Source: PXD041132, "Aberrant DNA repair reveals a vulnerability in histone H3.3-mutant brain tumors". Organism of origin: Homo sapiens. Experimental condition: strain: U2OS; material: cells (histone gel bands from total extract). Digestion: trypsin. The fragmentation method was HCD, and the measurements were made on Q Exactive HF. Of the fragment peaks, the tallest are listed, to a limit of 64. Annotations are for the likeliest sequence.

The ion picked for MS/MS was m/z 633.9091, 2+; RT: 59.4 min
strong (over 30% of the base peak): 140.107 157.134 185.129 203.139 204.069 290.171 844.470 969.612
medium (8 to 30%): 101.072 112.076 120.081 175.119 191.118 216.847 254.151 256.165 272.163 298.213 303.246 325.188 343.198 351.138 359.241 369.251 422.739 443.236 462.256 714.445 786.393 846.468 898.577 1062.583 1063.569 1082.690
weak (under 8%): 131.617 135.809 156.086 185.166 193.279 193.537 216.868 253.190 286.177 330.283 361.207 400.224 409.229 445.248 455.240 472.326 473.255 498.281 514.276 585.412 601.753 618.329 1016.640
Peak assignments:
| m/z | ion |
|---|---|
| 175.119 | y1+ +R |
| 359.241 | y2+ +K[+56.0262] |
| 472.326 | y3+ +I |
| 585.412 | y4+ +L |
| 714.445 | y5+ +E |
| 898.577 | y6+ +K[+56.0262] |
| 969.612 | y7+ +A |
| 1082.690 | y8+ +I |
| 185.129 | b2+ +IA |
| 298.213 | b3+ +I |
| 369.251 | b4+ +A |
| 157.134 | a2+ |
| 256.165 | internal AIA |
Peptide: IAIAK[+56.0262]ELIK[+56.0262]R
Posterior probability: 90%
Modifications: propionylation on K5 and propionylation on K9
Molecular formula: C59H107N15O15
Calculated mass: 1265.8071 Da
Mass error: -2.7 ppm
Bonds covered: 8 of 9
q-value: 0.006
Protein match: UPF0415 protein C7orf25 (C7orf25, Q9BPX7)
Location: 11-20
Order not fixed by the main ion series: I1-A2